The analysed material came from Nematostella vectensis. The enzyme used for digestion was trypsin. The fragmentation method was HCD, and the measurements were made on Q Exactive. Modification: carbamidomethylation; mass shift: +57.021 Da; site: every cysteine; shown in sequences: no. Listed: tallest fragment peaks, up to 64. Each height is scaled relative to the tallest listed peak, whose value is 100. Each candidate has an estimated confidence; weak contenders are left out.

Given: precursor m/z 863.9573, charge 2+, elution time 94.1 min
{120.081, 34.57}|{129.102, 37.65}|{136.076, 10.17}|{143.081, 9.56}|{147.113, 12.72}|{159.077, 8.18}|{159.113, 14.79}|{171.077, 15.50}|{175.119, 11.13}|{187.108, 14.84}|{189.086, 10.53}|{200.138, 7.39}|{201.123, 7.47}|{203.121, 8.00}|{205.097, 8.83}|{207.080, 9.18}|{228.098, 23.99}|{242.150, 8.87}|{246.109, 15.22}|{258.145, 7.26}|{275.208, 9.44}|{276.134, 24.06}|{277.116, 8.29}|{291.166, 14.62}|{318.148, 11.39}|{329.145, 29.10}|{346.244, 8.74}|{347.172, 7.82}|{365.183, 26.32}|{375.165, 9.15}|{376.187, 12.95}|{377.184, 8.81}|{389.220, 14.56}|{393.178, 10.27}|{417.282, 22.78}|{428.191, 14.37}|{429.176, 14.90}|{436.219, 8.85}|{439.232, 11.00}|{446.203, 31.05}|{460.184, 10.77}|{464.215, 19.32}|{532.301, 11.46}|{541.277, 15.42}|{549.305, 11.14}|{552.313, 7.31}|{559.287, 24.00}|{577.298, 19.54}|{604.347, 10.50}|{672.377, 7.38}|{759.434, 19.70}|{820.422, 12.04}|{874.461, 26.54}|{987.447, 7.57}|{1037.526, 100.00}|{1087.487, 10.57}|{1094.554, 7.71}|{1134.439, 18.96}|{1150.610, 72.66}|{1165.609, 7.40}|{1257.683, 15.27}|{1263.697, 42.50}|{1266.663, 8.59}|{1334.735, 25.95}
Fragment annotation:
y1 +K 147.113
y2 +K 275.208
y3 +A 346.244
y4 +A 417.282
y7 +NLD 759.434
y8 +D 874.461
y9 +Y 1037.526
y10 +I 1150.610
y11 +L 1263.697
y12 +A 1334.735
b2 +ST 189.086
b3 +G 246.109
b4 +F 393.178
b5 +A 464.215
b6 +L 577.298
y1-H2O 129.102
b2-H2O 171.077
b3-H2O 228.098
b4-H2O 375.165
b5-H2O 446.203
b6-H2O 559.287
b7-H2O 672.377
a4 365.183
a5 436.219
a6 549.305
int(AA) 143.081
int(TG) 159.077
int(AK) 200.138
int(GF) 205.097
int(GFA) 276.134
int(TGFA) 377.184
int(GFAL) 389.220
imm(F) 120.081
imm(Y) 136.076
Proposed sequence: STGFALIYDNLDAAKK [secure, 99%]
Molecular formula: C78H123N19O25; Bond coverage: 12 of 15; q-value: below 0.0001; Source protein: 40S ribosomal protein S24 (NEMVEDRAFT_v1g244934, A7SFM1); Protein positions: 70-85; Precursor neutral mass: 1725.900 Da; Order taken from the database: S1-T2, N10-D12